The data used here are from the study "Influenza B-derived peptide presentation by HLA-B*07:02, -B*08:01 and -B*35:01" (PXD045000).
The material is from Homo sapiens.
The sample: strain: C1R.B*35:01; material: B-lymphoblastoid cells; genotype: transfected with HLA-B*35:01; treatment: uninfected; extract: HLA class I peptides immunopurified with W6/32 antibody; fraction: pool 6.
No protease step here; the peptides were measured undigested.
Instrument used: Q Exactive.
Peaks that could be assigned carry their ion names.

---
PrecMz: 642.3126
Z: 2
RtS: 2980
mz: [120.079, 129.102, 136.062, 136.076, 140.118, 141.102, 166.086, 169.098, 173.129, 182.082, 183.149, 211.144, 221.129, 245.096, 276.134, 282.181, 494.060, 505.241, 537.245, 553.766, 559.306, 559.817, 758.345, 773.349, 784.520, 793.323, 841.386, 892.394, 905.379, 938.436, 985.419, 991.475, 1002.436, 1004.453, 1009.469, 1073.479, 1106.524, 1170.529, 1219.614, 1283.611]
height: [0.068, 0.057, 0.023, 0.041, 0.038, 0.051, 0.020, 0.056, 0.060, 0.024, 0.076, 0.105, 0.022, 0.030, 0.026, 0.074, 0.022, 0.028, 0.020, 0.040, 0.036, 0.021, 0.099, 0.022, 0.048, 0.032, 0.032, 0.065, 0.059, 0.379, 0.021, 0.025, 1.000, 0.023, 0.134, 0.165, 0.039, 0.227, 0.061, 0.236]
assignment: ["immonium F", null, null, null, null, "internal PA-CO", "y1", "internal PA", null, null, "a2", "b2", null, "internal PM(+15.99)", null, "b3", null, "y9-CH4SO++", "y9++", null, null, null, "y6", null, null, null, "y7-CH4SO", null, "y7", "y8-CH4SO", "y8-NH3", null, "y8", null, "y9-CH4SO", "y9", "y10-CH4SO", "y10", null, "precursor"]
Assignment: LPAPM(+15.99)FSRSDF
Probability correct: 99%
Share of listed intensity explained: 81%
Protein match: Oxysterol-binding protein-related protein 2 (OSBPL2, Q9H1P3)
Taxon: Homo sapiens
Precursor neutral mass: 1282.611 Da
Order not shown by the fragments: F6-D10